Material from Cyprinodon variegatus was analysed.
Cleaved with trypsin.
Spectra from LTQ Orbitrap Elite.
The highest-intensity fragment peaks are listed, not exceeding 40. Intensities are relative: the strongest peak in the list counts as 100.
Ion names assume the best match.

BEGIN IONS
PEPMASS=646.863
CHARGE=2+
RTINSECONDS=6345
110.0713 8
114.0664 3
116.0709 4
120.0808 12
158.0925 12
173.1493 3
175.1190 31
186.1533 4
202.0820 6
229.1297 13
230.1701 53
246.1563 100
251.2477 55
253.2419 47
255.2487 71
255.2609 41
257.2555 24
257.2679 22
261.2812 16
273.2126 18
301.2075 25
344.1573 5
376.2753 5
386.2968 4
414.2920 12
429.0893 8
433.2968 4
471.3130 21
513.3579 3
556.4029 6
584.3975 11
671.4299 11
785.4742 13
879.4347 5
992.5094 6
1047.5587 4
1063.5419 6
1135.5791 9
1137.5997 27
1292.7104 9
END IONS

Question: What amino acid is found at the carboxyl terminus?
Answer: The residue is arginine (R).

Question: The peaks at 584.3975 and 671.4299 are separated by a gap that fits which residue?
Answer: It works out to 87.0324, which fits serine (S) (residue mass 87.0320).

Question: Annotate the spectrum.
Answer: 175.1190: y1; 246.1563: y2; 879.4347: y8; 992.5094: y9; 301.2075: b1; 414.2920: b2; 471.3130: b3; 584.3975: b4; 671.4299: b5; 785.4742: b6; 1047.5587: b8; 158.0925: y1-NH3; 229.1297: y2-NH3; 344.1573: y3-NH3; 273.2126: a1; 386.2968: a2; 556.4029: a4; 1292.7104: prec; 202.0820: int. SN; 120.0808: F immonium; 230.1701: tag ion

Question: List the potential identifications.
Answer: (+229.16)-AIGLSNFN(+0.98)AR, probability 0.99